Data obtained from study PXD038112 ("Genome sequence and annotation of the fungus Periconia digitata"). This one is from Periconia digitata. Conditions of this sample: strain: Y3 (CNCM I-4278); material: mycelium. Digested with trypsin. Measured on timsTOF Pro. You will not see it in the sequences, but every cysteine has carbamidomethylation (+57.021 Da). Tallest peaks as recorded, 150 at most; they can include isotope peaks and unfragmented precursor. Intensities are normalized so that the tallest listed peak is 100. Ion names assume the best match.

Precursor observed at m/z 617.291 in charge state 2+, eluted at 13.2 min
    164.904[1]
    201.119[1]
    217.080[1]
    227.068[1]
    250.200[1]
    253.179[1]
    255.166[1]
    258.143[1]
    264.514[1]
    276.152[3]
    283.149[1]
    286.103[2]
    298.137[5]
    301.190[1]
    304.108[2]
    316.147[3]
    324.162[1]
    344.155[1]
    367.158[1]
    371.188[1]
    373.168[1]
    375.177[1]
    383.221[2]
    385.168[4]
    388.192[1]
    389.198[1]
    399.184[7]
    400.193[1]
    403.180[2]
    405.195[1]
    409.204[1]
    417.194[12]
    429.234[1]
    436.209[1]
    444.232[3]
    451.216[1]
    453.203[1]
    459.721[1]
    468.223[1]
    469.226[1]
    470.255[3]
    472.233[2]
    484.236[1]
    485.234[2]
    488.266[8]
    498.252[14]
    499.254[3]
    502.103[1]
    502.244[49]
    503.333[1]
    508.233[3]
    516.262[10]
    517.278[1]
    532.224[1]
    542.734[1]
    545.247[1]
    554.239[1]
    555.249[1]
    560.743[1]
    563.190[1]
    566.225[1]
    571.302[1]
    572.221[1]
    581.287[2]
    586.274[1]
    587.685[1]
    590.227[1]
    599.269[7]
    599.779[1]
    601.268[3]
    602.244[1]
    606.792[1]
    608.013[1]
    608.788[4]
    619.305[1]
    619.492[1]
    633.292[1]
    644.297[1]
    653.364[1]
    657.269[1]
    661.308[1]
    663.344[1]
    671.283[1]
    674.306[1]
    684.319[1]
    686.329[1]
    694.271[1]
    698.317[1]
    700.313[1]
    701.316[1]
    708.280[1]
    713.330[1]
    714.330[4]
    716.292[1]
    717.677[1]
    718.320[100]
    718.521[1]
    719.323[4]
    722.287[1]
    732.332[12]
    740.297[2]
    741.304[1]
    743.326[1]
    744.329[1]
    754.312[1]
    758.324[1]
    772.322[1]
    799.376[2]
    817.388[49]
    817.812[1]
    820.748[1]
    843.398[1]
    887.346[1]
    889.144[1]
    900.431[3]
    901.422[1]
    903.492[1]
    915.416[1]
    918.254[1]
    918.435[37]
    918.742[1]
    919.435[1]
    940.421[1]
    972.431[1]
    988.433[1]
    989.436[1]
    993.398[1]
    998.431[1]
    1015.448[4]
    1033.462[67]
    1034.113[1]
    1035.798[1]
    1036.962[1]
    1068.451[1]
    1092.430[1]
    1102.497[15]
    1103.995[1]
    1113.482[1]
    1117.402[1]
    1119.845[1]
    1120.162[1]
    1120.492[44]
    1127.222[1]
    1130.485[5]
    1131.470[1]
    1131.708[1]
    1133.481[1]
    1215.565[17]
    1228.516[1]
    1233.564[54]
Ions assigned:
  276.15 y2
  405.20 y3
  502.24 y4
  718.32 y6
  817.39 y7
  918.44 y8
  459.72 y8²⁺
  1033.46 y9
  1120.49 y10
  201.12 b2
  316.15 b3
  417.19 b4
  516.26 b5
  732.33 b7
  258.14 y2-H2O
  484.24 y4-H2O
  599.27 y5-H2O
  700.31 y6-H2O
  799.38 y7-H2O
  400.19 y7-H2O²⁺
  900.43 y8-H2O
  1015.45 y9-H2O
  508.23 y9-H2O²⁺
  298.14 b3-H2O
  399.18 b4-H2O
  498.25 b5-H2O
  714.33 b7-H2O
  940.42 b9-H2O
  389.20 a4
  488.27 a5
  217.08 int DT
  403.18 int SDTV
  499.25 b5-H2O 13C
  701.32 y6-H2O 13C
  719.32 y6 13C
  919.44 y8 13C
Candidate: LSDTVTDPEEK
ID confidence: 99%
Molecular formula: C51H84N12O23
Theoretical neutral mass: 1232.5772 Da
Share of listed intensity explained: 72%
From protein: UTP--glucose-1-phosphate uridylyltransferase (PDIGIT_LOCUS7501, A0A9W4UDY4)
Position in protein: 52-62
Residues the ladder does not order: T6-D7, E10-K11